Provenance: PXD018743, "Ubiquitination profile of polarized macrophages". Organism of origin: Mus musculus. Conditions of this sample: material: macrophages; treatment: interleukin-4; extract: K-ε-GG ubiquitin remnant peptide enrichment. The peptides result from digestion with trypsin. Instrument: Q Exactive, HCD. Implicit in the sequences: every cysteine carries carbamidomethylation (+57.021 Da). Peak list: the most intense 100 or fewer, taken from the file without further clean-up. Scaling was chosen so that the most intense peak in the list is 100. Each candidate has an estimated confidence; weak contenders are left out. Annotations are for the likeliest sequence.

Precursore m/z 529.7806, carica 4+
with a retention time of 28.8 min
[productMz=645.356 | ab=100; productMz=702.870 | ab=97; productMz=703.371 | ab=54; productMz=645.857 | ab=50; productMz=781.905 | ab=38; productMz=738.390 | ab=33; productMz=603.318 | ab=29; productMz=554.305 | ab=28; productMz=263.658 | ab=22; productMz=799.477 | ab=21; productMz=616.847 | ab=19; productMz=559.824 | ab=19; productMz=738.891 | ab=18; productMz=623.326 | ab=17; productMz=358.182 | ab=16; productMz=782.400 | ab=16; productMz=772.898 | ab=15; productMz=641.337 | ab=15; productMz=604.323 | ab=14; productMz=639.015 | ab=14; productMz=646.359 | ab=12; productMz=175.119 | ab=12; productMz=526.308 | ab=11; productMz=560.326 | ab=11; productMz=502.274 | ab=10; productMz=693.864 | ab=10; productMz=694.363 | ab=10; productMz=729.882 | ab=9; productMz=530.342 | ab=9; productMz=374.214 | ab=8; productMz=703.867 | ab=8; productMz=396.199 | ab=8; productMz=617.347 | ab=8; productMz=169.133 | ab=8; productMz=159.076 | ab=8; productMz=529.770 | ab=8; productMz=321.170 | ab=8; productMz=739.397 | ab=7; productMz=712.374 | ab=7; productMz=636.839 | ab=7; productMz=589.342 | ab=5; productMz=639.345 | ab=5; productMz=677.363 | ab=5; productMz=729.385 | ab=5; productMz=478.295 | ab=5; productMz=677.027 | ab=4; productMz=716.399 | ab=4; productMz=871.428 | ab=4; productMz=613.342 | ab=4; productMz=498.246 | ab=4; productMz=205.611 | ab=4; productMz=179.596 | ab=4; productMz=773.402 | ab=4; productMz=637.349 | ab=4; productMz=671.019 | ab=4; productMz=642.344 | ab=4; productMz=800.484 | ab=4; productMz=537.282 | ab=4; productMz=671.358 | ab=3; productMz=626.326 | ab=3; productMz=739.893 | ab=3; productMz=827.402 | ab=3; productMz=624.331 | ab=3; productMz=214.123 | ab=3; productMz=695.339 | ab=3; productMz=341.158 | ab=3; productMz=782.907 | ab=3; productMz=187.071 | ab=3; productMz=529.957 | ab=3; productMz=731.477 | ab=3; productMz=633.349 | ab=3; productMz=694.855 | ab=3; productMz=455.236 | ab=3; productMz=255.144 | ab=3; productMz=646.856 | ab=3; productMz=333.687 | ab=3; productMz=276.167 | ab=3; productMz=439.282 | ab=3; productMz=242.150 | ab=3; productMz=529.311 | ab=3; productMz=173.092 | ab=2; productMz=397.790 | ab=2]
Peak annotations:
  175.119 y1
  276.167 y2
  589.342 y4
  799.477 y6
  478.295 y7(2+)
  559.824 y8(2+)
  616.847 y9(2+)
  645.356 y10(2+)
  702.870 y11(2+)
  738.390 y12(2+)
  781.905 y13(2+)
  639.015 y16(3+)
  677.027 y17(3+)
  358.182 b3
  179.596 b3(2+)
  455.236 b4
  554.305 b5
  641.337 b6
  321.170 b6(2+)
  712.374 b7
  827.402 b8
  636.839 y10-17(2+)
  693.864 y11-18(2+)
  729.385 y12-18(2+)
  729.882 y12-17(2+)
  772.898 y13-18(2+)
  341.158 b3-17
  537.282 b5-17
  623.326 b6-18
  526.308 a5
  613.342 a6
  159.076 internal SA
  187.071 internal AD
  560.326 y8(2+) M+1
  617.347 y9(2+) M+1
  624.331 b6-18 M+1
  639.345 y16(3+) M+1
  642.344 b6 M+1
  645.857 y10(2+) M+1
  646.359 y10(2+) M+2
  646.856 y10(2+) M+3
  677.363 y17(3+) M+1
  694.363 y11-18(2+) M+1
  703.371 y11(2+) M+1
  703.867 y11(2+) M+2
  738.891 y12(2+) M+1
  739.397 y12(2+) M+2
  739.893 y12(2+) M+3
  773.402 y13-18(2+) M+1
  782.400 y13(2+) M+1
  782.907 y13(2+) M+2
  800.484 y6 M+1
Matches:
- SNRPVSADGNYRPLAK[+114.0429]TR (confidence 0.99)
PTMs: a diglycine remnant of ubiquitin on K16
Molecular formula: C88H146N32O29
Theoretical neutral mass: 2115.0933 Da
Mass error: -0.0 ppm
Matched intensity: 81%
Species: Mus musculus
Observed mass: 2115.093 Da
Residues the ladder does not order: P13-L14, A15-K16